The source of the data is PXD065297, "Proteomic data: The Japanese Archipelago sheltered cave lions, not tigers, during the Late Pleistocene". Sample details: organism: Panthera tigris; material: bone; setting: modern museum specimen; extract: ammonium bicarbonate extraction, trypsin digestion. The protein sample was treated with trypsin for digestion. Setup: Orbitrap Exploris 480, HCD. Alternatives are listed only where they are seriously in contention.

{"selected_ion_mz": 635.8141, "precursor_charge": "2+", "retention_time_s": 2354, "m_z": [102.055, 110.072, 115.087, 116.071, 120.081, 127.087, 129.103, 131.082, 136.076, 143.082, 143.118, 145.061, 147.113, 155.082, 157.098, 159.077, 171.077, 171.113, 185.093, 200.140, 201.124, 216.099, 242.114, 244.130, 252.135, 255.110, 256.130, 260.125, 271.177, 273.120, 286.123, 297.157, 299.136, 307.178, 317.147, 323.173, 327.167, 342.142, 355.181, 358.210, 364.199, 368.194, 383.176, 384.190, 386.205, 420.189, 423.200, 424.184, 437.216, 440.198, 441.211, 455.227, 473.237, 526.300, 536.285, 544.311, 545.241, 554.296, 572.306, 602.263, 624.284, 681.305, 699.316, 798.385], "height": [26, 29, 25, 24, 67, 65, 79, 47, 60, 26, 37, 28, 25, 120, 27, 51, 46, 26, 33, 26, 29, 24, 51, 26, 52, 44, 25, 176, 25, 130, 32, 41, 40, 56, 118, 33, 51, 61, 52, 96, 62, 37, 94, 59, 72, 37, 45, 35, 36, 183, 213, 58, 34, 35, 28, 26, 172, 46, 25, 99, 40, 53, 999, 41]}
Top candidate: SAGGISVPGPMGPSG
Confidence in the match: 99%
Chemical formula: C53H87N15O19S | Calculated monoisotopic mass: 1269.6023 Da | Precursor mass error: +8.9 ppm | Backbone bonds with an ion: 10 of 14 | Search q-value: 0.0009 | Peptide ends: one end was not made by the enzyme
Identified fragments: 127.087 -> internal PG-CO | 131.082 -> a2 | 143.118 -> internal GI-CO | 145.061 -> y2-H2O | 155.082 -> internal PG | 157.098 -> internal PS-CO | 159.077 -> b2 | 171.113 -> internal GI | 185.093 -> internal PS | 201.124 -> internal IS | 216.099 -> b3 | 242.114 -> y3-H2O | 252.135 -> internal PGP | 255.110 -> b4-H2O | 260.125 -> y3 | 273.120 -> b4 | 286.123 -> internal GPM | 299.136 -> y4-H2O | 317.147 -> y4 | 358.210 -> a5 | 368.194 -> b5-H2O | 383.176 -> internal PGPM | 386.205 -> b5 | 440.198 -> internal PGPMG | 455.227 -> b6-H2O | 473.237 -> b6 | 544.311 -> a7 | 545.241 -> y6 | 554.296 -> b7-H2O | 572.306 -> b7 | 602.263 -> y7 | 681.305 -> y8-H2O | 699.316 -> y8 | 798.385 -> y9